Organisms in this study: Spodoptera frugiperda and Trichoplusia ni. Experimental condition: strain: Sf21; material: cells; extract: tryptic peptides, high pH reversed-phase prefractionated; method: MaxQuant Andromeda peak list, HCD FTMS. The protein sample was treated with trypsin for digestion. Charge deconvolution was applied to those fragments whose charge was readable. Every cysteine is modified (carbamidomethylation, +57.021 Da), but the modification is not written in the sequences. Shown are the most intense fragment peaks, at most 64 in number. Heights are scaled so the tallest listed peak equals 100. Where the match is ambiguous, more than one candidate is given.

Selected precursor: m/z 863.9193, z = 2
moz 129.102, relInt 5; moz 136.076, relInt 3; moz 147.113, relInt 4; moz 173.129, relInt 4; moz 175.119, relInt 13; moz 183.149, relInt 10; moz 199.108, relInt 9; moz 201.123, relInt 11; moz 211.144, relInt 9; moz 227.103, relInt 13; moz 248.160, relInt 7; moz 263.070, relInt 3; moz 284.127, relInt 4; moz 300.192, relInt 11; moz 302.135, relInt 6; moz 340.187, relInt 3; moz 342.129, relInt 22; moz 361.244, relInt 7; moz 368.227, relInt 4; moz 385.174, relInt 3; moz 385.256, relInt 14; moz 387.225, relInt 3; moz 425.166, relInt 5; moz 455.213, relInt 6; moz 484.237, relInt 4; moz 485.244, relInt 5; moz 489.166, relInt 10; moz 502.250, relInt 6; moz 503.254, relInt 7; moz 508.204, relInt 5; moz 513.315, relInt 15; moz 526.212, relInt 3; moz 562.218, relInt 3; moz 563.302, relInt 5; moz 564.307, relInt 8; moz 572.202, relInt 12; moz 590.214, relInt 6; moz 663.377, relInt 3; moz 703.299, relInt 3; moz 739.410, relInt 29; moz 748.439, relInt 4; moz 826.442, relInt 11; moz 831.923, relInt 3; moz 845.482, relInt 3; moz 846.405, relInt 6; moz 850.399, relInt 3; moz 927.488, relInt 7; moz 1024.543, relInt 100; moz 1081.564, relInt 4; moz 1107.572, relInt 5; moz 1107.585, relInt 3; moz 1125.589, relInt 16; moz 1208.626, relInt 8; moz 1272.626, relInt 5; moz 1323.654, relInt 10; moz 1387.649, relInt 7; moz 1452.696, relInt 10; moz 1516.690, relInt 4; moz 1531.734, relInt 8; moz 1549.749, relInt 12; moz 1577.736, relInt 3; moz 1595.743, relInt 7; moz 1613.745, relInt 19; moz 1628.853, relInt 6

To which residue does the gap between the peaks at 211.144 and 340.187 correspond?
The gap is 129.043, which matches glutamate (E), residue mass 129.043.

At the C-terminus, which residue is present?
Arginine [R].

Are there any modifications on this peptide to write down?
Yes, list oxidation on M5.

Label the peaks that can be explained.
ion	m/z
y1	175.119
y3	385.256
y5	513.315
y7	739.410
y8	826.442
y9	927.488
y10	1024.543
y11	1125.589
y11²⁺	563.302
y12	1272.626
y13	1387.649
y14	1516.690
y15	1613.745
b2	211.144
b3	340.187
b4	455.213
b6	703.299
y3-NH3	368.227
y11-H2O	1107.585
y12-CH4SO	1208.626
y13-CH4SO	1323.654
y14-CH4SO	1452.696
y15-CH4SO	1549.749
y15-H2O	1595.743
a2	183.149
precursor-CH4SO²⁺	831.923
int. TP	199.108
int. PE	227.103
int. DM[+15.9949]	263.070
int. PEG	284.127
int. PED	342.129
int. PEDM[+15.9949]	489.166
int. PEDM[+15.9949]T	590.214

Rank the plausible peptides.
1. IPEDM[+15.9949]TPTSPEGAPLR	99%

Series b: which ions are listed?
b2, b3, b4 and b6.

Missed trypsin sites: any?
No missed sites.